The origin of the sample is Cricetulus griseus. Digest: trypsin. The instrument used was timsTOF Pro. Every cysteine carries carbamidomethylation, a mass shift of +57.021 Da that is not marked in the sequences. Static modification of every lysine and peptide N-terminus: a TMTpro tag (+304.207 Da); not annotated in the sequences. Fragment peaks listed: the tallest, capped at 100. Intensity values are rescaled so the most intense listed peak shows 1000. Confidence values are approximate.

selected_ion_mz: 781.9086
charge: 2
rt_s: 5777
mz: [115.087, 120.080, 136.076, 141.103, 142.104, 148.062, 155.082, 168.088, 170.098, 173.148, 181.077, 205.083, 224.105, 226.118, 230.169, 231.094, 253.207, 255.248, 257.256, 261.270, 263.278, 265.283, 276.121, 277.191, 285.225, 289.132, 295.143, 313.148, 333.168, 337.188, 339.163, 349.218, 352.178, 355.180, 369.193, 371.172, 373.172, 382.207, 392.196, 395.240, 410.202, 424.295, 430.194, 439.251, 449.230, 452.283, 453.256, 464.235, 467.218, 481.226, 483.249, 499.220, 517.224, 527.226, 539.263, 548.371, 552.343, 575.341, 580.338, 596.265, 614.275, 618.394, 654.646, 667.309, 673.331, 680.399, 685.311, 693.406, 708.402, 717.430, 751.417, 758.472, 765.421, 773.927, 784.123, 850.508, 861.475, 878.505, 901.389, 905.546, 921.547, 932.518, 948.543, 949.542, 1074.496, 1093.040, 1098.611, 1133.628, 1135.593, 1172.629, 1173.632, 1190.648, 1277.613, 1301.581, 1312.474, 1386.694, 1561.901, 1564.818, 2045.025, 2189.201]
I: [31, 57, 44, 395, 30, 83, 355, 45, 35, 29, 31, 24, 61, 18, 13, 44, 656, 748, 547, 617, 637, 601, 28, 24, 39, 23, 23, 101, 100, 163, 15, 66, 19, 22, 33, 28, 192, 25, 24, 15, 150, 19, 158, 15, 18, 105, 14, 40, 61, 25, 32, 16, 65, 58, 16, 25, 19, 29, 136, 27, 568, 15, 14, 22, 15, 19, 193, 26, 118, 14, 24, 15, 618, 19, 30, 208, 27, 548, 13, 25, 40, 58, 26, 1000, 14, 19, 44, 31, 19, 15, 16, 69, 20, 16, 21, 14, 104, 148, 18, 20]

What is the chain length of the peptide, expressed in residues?
13 amino acid residues.

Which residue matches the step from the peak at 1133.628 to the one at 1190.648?
The distance between the peaks is 57.020, which fits the residue mass of glycine (G), 57.021.

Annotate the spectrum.
b6 = 949.542, b4 = 765.421, y7 = 614.275, b5 = 878.505, a5 = 850.508, y8 = 685.311, y4 = 373.172, y5 = 430.194, int PSGPA = 410.202, b2 = 580.338, b3 = 708.402, b1 = 452.283, int APSG = 313.148, y1 = 148.062, b9 = 1190.648, y6 = 517.224, b6-17 = 932.518, imm. F = 120.080, a6 = 921.547, b8 = 1133.628, y3 = 276.121, y7-18 = 596.265, b5-17 = 861.475, y2 = 205.083, y8-18 = 667.309, a2 = 552.343, a3 = 680.399, int GPA = 226.118, b9-17 = 1173.632, y6-18 = 499.220, b9-18 = 1172.629

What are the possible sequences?
FQQGIAPSGPAGE (confidence 99%)